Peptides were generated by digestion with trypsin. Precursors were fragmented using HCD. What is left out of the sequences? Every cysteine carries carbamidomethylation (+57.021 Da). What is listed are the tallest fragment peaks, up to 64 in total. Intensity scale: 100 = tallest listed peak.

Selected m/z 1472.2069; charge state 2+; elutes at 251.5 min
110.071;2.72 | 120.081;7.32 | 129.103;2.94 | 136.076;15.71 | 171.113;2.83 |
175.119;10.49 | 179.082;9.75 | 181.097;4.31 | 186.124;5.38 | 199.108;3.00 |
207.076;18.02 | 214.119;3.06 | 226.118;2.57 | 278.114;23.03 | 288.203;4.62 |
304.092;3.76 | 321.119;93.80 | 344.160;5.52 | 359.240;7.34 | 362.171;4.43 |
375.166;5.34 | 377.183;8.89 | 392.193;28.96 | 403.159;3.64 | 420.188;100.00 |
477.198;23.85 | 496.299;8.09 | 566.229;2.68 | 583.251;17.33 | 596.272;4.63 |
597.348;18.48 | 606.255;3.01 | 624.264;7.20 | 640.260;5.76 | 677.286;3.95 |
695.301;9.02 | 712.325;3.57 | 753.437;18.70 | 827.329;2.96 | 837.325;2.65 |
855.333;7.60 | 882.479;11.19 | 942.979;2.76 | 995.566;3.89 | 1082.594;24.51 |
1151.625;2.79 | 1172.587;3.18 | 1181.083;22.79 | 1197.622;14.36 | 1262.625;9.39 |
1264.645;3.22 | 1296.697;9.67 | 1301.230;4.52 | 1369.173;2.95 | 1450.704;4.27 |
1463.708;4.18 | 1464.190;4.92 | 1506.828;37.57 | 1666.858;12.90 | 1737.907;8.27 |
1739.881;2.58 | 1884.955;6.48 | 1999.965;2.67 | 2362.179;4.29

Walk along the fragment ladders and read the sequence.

With a charge of 2+, the precursor at m/z 1472.2069 amounts to 2942.399 Da as a neutral molecule.

Take water plus a proton (19.018) as the start and read the y series from the C-terminus:
y1 175.119: +156.101 = R
y2 288.203: +113.084 = L/I
y3 359.240: +71.037 = A
y4 496.299: +137.059 = H
y5 597.348: +101.049 = T
y 753.437: +156.089 = a mass that would fit R, or G + V
y 882.479: +129.042 = E
y 995.566: +113.087 = L/I
y 1082.594: +87.028 = S
y 1197.622: +115.028 = D
y 1296.697: +99.075 = V
y 1506.828: +210.131 = a mass that would fit L/I + P
y 1666.858: +160.030 = C(+57.02)
y 1737.907: +71.049 = A
End of the y ladder to MH+: 1205.50 = residues not identified by this step

b series read N-terminus first; origin at a proton (1.007):
b1 207.076: +206.069 = Y with the terminal +43.01
b2 321.119: +114.043 = N
b3 420.188: +99.069 = V
b4 583.251: +163.063 = Y

Between the cleavages of b 583.251 and y 1737.907, by the precursor mass: 623.26 = residues not identified by this step

These singly charged ions give only part of the sequence: [Carbamyl]-YNVY<gap 623.26>AC<gap 210.131>VDSLE<gap 156.089>THALR. Leu and Ile weigh the same, so both are written L.

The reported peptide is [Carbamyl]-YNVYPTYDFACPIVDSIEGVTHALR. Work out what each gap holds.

The gap of 623.26 is PTYDF, calculated 623.259.
The gap of 210.131 is PI, calculated 210.137.
The gap of 156.089 is GV, calculated 156.090.
The peptide's calculated mass is 2942.391 Da.

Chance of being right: 0.99
Explained peaks: H immonium = 110.071, F immonium = 120.081, Y immonium = 136.076, int PT-CO = 171.113, y1 = 175.119, a1 = 179.082, int PT-H2O = 181.097, int NV-CO = 186.124, int PT = 199.108, b1 = 207.076, int NV = 214.119, y2 = 288.203, b2-NH3 = 304.092, b2 = 321.119, int YPT-H2O = 344.160, y3 = 359.240, int YPT = 362.171, int NVY = 377.183, a3 = 392.193, b3-NH3 = 403.159, b3 = 420.188, int PTYD = 477.198, y4 = 496.299, b4-NH3 = 566.229, b4 = 583.251, y5 = 597.348, int PTYDF = 624.264, int PTYDFA = 695.301, y7 = 753.437, y8 = 882.479, y17++ = 942.979, y9 = 995.566, y10 = 1082.594, y21++ = 1181.083, y11 = 1197.622, y12 = 1296.697, y24++ = 1369.173, y14 = 1506.828, y15 = 1666.858, y16 = 1737.907, y17 = 1884.955